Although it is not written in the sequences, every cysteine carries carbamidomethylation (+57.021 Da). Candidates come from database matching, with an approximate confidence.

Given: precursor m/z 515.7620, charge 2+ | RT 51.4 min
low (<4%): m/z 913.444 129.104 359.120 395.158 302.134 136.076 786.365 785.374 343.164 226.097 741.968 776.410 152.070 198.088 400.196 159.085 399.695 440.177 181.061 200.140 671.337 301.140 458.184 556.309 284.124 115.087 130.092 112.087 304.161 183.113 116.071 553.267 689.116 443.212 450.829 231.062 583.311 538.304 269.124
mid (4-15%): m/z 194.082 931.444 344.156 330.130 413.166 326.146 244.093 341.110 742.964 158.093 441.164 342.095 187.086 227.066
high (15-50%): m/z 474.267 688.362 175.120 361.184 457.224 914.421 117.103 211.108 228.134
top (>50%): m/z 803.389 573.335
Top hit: VQDDVLGER (almost certain, 99%)
Modified residues: none | Cleavages seen: 8 of 8 | Measured neutral mass: 1029.509 Da | Cleavage: one end was not made by the enzyme
Fragment matches:
ion	m/z
y1 +R	175.12
y2 +E	304.16
y3 +G	361.18
y4 +L	474.27
y5 +V	573.34
y6 +D	688.36
y7 +D	803.39
y8 +Q	931.44
b2 +VQ	228.13
b3 +D	343.16
b4 +D	458.18
y1-17	158.09
y3-17	344.16
y5-17	556.31
y6-17	671.34
y7-18	785.37
y7-17	786.37
y8-18	913.44
y8-17	914.42
y8-18^2	457.22
b2-17	211.11
b4-18	440.18
b4-17	441.16
a2	200.14
int(DD)	231.06
int(QD)	244.09
int(DDV)	330.13
int(QDD)	359.12
int(DDVL)	443.21
imm. R-17	112.09

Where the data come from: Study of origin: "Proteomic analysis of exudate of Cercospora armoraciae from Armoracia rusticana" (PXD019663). Taxonomy: Cercospora armoraciae. Conditions of this sample: material: hyphal exudate droplets; medium: potato dextrose agar; time: 20 days growth. The digesting enzyme was trypsin. Spectrometer: Orbitrap Fusion Lumos.